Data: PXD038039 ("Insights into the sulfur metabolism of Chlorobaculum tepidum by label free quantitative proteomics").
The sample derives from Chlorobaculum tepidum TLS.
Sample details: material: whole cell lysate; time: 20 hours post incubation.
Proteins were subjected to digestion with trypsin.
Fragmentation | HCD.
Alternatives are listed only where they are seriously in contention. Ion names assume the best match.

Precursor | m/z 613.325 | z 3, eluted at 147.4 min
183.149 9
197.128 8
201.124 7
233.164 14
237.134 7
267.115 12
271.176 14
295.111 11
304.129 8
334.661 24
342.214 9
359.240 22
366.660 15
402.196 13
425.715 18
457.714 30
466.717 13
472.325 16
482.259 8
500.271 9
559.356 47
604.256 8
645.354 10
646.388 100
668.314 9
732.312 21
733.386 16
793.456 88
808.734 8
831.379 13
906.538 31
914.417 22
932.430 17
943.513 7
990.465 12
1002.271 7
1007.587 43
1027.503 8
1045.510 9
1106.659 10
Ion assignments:
mz,ion
359.240,y3
472.325,y4
559.356,y5
646.388,y6
793.456,y7
906.538,y8
1007.587,y9
1106.659,y10
295.111,b2
604.256,b5
732.312,b6
366.660,b6²⁺
831.379,b7
932.430,b8
466.717,b8²⁺
1045.510,b9
271.176,y2-NH3
342.214,y3-NH3
668.314,b6-CH4SO
914.417,b8-H2O
457.714,b8-H2O²⁺
1027.503,b9-H2O
267.115,a2
201.124,internal VT
Candidate sequences:
* M[+15.9949]FTAHQVTLFSSIAIR (0.99)
Bond coverage: 10 of 15; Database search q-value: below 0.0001; Order not fixed by the main ion series: M1-F2, T3-H5, A14-R16